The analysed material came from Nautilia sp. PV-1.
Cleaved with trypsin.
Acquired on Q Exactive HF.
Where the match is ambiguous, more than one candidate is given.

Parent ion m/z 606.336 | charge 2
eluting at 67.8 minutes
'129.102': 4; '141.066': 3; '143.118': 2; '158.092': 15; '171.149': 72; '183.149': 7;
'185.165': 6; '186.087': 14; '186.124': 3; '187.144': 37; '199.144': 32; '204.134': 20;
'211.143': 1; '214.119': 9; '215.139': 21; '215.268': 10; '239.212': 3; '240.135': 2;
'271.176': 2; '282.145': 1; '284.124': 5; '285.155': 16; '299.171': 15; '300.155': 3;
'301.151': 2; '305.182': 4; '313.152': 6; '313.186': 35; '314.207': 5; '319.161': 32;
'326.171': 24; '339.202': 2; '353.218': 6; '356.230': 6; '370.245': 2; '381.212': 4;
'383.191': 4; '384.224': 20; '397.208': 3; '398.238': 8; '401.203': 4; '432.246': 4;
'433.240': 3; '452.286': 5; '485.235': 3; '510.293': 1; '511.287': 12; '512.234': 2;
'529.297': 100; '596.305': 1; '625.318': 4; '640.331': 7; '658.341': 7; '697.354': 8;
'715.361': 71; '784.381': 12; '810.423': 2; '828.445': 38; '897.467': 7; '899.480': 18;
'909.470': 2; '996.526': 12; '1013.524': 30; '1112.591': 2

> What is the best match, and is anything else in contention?
1. VVNALGEPIDGK - 0.99

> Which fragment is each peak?
204.134	y2
319.161	y3
432.246	y4
529.297	y5
658.341	y6
715.361	y7
828.445	y8
899.480	y9
1013.524	y10
1112.591	y11
199.144	b2
313.186	b3
384.224	b4
129.102	y1-H2O
186.124	y2-H2O
301.151	y3-H2O
511.287	y5-H2O
640.331	y6-H2O
697.354	y7-H2O
171.149	a2
356.230	a4
158.092	NA-CO internal
183.149	PI-CO internal
186.087	NA internal
211.143	PI internal
214.119	VN internal
282.145	LGE-H2O internal
284.124	GEP internal
285.155	VNA internal
299.171	NAL internal
300.155	LGE internal
326.171	PID internal
383.191	PIDG internal
397.208	LGEP internal
398.238	VNAL internal

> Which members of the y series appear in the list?
y2, y3, y4, y5, y6, y7, y8, y9, y10 and y11.